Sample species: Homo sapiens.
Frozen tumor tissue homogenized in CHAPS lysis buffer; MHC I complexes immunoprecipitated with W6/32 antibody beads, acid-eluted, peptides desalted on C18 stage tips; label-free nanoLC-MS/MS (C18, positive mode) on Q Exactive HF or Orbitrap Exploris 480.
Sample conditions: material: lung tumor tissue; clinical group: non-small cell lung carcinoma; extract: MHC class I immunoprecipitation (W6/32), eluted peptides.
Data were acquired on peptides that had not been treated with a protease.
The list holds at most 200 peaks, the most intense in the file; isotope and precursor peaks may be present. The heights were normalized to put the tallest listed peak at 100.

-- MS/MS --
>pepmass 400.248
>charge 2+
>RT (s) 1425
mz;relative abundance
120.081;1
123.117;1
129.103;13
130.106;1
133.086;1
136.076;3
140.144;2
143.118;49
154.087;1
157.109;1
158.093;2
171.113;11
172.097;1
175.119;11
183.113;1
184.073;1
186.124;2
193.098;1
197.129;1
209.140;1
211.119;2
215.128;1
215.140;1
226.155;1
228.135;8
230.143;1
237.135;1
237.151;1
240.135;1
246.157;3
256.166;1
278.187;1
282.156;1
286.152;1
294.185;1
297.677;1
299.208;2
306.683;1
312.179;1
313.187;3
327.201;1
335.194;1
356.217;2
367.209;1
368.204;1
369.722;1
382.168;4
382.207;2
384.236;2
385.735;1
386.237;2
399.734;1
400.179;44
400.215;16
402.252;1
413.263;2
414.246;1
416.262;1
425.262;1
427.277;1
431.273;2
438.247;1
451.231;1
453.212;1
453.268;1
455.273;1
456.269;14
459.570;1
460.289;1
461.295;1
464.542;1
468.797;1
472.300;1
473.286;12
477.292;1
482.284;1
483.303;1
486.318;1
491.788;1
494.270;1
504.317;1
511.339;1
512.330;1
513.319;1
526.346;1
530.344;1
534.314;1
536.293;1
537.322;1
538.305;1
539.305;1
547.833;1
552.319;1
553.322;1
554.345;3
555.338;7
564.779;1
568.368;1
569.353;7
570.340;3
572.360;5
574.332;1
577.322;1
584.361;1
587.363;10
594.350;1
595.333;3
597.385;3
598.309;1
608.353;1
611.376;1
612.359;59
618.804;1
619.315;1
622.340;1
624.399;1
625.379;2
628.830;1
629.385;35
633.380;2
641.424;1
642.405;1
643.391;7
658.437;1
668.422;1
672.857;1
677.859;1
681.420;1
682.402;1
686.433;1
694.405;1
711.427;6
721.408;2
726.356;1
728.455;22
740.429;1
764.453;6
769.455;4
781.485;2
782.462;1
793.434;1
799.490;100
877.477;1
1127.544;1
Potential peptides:
#1 AVGVARAR, probability 99%
Modified residues: none
Intensity explained: 63%
Cleavages seen: 6 of 7
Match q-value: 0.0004
Species: Homo sapiens
Annotation:
* 799.490 = precursor
* 612.359 = y6-NH3
* 143.118 = a2
* 629.385 = y6
* 728.455 = y7
* 456.269 = y4-NH3
* 175.119 = y1
* 171.113 = b2
* 228.135 = b3
* 555.338 = y5-NH3
* 711.427 = y7-NH3
* 572.360 = y5
* 246.157 = y2
* 554.345 = b6
* 597.385 = a7
* 299.208 = a4
* 356.217 = y7-NH3²⁺
* 625.379 = b7
* 384.236 = internal-GVAR
* 158.093 = y1-NH3
* 237.151 = y4²⁺
* 157.109 = y1-H2O
* 327.201 = b4
* 526.346 = a6
* 256.166 = internal-VGV
* 306.683 = y6-NH3²⁺
* 608.353 = b7-NH3